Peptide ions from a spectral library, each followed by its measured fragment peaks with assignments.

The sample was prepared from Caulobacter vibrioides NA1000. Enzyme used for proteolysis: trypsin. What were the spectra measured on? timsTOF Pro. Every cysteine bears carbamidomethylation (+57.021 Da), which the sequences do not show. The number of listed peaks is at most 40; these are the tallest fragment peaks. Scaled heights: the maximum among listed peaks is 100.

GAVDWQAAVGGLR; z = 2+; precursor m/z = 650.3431
302.11 20
315.20 15
334.02 15
363.18 23
367.14 19
402.25 26 y4
412.65 15
430.17 23 internal DWQ
479.77 24
488.31 15
495.56 15
521.77 16
549.30 16
554.29 15
555.27 27
571.22 16
619.24 16
625.06 18
625.75 20
628.78 17
634.75 17
635.76 15
642.22 18
643.39 100 y7
675.37 20
717.38 25
771.44 30 y8
789.38 19
799.36 19 b8
810.42 15
824.44 22
847.44 24
853.36 16
855.42 17
873.09 26
910.48 18
940.49 23 y9-NH3
957.53 27 y9
1072.54 45 y10
1301.62 55
Certainty: 99%